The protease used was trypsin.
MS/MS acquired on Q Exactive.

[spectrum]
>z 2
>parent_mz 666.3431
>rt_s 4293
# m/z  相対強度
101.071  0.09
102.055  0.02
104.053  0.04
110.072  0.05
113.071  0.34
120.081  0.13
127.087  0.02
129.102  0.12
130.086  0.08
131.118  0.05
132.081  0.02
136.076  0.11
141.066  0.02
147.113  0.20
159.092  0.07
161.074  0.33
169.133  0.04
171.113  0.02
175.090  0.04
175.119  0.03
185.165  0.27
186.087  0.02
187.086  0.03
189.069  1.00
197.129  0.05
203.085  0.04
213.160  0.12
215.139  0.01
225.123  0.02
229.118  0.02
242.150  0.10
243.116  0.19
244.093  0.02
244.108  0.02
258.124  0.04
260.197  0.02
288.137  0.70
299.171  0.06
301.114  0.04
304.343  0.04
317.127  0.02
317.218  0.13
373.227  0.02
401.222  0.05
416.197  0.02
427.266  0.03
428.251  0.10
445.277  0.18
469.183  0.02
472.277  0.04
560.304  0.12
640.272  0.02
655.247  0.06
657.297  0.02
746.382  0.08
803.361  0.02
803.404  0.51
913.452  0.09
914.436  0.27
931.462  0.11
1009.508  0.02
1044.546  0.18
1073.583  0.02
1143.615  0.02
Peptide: GMVIQGWDQGLK [secure]
Modifications: none | Elemental formula: C59H94N16O17S | Calculated mass: 1330.6704 Da | Bond coverage: 10 of 11 | Observed mass: 1330.672 Da
Labelled peaks:
  147.113 y1
  260.197 y2
  317.218 y3
  445.277 y4
  560.304 y5
  746.382 y6
  803.404 y7
  931.462 y8
  1044.546 y9
  1143.615 y10
  189.069 b2
  288.137 b3
  401.222 b4
  129.102 y1-H2O
  130.086 y1-NH3
  427.266 y4-H2O
  428.251 y4-NH3
  913.452 y8-H2O
  914.436 y8-NH3
  161.074 a2
  373.227 a4
  171.113 int(GL)
  185.165 int(VI-CO)
  186.087 int(QG)
  213.160 int(VI)
  242.150 int(IQ)
  244.093 int(DQ)
  244.108 int(GW)
  299.171 int(IQG)
  301.114 int(DQG)
  101.071 immonium Q
  104.053 immonium M
  159.092 immonium W